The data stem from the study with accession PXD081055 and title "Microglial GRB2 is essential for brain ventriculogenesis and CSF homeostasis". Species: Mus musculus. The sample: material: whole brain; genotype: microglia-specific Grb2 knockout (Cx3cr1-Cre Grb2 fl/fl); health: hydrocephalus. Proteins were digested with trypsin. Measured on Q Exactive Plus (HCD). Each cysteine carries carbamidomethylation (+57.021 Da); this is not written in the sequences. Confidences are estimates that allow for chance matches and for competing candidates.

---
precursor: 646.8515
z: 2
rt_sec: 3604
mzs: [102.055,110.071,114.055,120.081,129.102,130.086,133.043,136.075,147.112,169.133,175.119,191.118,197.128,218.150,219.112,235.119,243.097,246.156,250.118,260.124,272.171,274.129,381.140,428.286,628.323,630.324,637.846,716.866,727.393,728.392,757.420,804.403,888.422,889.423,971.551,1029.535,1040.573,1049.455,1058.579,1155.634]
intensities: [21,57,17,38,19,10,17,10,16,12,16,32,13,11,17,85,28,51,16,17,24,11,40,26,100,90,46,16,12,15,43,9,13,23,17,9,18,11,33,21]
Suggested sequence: HPSTLPVISDAR [99%]
Bond coverage: 6 of 11 | Observed mass: 1291.688 Da
Assigned peaks: 110.07 = immonium H | 175.12 = y1 | 235.12 = b2 | 246.16 = y2 | 637.85 = parent-H2O²⁺ | 757.42 = y7 | 971.55 = y9 | 1029.54 = b10-H2O | 1040.57 = y10-H2O | 1058.58 = y10 | 1155.63 = y11